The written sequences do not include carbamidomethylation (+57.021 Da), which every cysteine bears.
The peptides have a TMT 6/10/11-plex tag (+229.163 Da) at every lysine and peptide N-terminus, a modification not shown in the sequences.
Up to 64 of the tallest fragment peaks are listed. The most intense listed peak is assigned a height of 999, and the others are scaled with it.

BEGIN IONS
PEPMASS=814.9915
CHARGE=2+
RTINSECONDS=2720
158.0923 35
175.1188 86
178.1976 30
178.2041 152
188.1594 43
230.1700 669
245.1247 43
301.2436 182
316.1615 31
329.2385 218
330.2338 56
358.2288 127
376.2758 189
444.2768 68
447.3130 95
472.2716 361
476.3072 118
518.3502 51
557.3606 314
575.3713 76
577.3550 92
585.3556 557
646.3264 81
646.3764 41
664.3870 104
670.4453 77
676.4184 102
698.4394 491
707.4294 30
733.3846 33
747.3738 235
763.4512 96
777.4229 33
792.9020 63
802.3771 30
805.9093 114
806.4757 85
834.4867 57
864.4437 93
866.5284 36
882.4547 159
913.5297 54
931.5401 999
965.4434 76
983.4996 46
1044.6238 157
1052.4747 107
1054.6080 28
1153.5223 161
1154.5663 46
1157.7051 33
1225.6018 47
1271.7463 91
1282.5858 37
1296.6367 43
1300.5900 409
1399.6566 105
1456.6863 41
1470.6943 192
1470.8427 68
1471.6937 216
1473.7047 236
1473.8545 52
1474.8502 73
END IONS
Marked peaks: 376.2758 is y1+ +K; 447.3130 is y2+ +A; 518.3502 is y3+ +A; 575.3713 is y4+ +G; 676.4184 is y5+ +T; 763.4512 is y6+ +S; 834.4867 is y7+ +A; 931.5401 is y8+ +P; 1044.6238 is y9+ +I; 1157.7051 is y10+ +I; 1271.7463 is y11+ +N; 358.2288 is b1+ +Q; 472.2716 is b2+ +N; 585.3556 is b3+ +I; 698.4394 is b4+ +I; 866.5284 is b6+ +PA; 1054.6080 is b8+ +ST; 913.5297 is y8-H2O+; 330.2338 is a1+; 444.2768 is a2+; 557.3606 is a3+; 670.4453 is a4+; 806.4757 is parent-NH3++; 230.1700 is intact tag
Sequences that fit:
- QNIIPASTGAAK (confident)
Modified residues: only the fixed ones | Theoretical neutral mass: 1627.9663 Da | Precursor mass error: +1.3 ppm | Backbone bonds with an ion: 11 of 11 | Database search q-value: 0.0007 | Cleavage: one end was not made by the enzyme

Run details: Organism(s): Mus musculus. Digest: trypsin. Fragmentation by HCD; spectra measured on Orbitrap Fusion Lumos.